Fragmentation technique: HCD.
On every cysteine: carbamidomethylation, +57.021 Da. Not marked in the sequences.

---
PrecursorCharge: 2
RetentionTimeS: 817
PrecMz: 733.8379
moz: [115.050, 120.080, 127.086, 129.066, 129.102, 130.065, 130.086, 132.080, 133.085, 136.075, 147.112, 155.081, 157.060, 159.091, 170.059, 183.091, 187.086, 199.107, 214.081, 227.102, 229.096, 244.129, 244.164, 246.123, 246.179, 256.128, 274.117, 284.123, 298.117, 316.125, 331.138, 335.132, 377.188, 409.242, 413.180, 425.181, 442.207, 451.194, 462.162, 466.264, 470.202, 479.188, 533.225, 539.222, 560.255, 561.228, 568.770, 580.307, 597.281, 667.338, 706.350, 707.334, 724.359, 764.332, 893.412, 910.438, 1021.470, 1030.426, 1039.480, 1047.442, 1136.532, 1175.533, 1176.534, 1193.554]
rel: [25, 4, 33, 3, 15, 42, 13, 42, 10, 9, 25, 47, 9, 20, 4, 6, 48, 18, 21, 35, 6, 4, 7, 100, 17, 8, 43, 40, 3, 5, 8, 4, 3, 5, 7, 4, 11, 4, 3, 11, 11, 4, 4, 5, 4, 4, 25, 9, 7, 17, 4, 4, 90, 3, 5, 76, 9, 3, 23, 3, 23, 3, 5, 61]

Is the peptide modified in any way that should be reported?
No, there is none to report.

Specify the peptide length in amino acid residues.
Its length is 13 residues.

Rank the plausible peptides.
SWGPEWGSNGYVK (prob. 99%)

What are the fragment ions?
127.086: int(GP-CO)
129.102: y1-H2O
130.086: y1-NH3
136.075: Y immonium
147.112: y1
155.081: int(GP)
159.091: W immonium
199.107: int(PE-CO)
227.102: int(PE)
246.123: a2
246.179: y2
274.117: b2
284.123: int(GPE)
298.117: int(EW-H2O)
316.125: int(EW)
331.138: b3
335.132: int(NGY)
409.242: y3
413.180: int(PEW)
466.264: y4
470.202: int(WGPE)
539.222: b5-H2O
560.255: y10-NH3^2
568.770: y10^2
580.307: y5
597.281: y11^2
667.338: y6
706.350: y7-H2O
707.334: y7-NH3
724.359: y7
893.412: y8-NH3
910.438: y8
1021.470: y9-H2O
1039.480: y9
1136.532: y10
1175.533: y11-H2O
1176.534: y11-NH3
1193.554: y11